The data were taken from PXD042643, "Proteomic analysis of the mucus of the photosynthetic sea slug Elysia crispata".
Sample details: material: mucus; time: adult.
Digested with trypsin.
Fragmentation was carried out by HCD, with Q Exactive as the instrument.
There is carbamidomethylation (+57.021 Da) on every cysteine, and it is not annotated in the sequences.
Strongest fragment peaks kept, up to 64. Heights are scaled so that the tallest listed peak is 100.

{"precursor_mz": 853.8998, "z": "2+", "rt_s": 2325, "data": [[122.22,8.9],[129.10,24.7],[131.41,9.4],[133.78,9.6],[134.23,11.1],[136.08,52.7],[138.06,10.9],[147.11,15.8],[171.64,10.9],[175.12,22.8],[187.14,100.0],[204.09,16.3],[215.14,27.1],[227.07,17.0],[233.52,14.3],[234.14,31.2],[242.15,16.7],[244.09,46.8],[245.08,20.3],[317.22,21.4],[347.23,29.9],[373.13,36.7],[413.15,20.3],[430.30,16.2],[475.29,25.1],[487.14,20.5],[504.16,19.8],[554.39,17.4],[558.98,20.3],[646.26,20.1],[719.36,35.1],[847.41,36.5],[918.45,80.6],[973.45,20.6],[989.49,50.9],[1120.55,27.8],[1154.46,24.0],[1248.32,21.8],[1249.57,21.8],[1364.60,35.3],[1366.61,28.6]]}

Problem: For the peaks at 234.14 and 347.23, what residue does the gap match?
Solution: The separation is 113.09, consistent with leucine or isoleucine (L/I) at residue mass 113.08.

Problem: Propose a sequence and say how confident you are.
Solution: {"TLQDEMAAQDEQLSK": "99%"}

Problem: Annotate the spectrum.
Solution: y1+ 147.11, y2+ 234.14, y3+ 347.23, y4+ 475.29, y6+ 719.36, y7+ 847.41, y8+ 918.45, y9+ 989.49, y10+ 1120.55, y11+ 1249.57, y12+ 1364.60, b2+ 215.14, y1-H2O+ 129.10, a2+ 187.14, internal DE-H2O 227.07, internal LQ 242.15, internal QD 244.09, internal DE 245.08, internal QDE 373.13

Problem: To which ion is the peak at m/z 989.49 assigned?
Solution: m/z 989.49 is identified as y9+, representing the last 9 residues (AAQDEQLSK), charge 1+.

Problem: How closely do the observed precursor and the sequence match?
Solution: The calculated m/z equals 853.8987; accordingly, the error equals +1.3 ppm.

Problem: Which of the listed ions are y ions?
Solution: y1, y2, y3, y4, y6, y7, y8, y9, y10, y11 and y12.